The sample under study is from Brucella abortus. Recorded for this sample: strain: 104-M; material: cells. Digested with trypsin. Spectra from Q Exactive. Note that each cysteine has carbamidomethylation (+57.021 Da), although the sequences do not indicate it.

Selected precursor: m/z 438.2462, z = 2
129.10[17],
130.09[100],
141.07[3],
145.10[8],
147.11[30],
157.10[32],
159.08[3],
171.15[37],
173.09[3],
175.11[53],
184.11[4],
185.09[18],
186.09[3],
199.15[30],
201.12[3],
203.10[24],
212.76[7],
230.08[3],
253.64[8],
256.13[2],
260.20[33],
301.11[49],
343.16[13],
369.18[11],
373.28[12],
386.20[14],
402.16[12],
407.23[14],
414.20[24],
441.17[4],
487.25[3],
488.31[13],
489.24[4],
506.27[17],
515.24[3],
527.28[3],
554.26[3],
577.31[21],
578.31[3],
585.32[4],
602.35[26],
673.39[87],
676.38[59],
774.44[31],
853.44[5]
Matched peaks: 147.11 -> y1+ | 260.20 -> y2+ | 373.28 -> y3+ | 488.31 -> y4+ | 602.35 -> y5+ | 673.39 -> y6+ | 774.44 -> y7+ | 203.10 -> b2+ | 129.10 -> y1-H2O+ | 130.09 -> y1-NH3+ | 585.32 -> y5-NH3+ | 185.09 -> b2-H2O+ | 256.13 -> b3-H2O+ | 175.11 -> a2+ | 145.10 -> internal TA-CO | 173.09 -> internal TA | 186.09 -> internal AN | 230.08 -> internal ND | 301.11 -> internal AND | 343.16 -> internal NDI | 402.16 -> internal TAND | 414.20 -> internal ANDI
Proposed peptides:
1) TTANDILK (0.99)
Calculated mass: 874.4760 Da
Precursor error: +2.1 ppm
Intensity explained: 66%
Measured neutral mass: 874.478 Da
Residues whose order the peaks leave open: none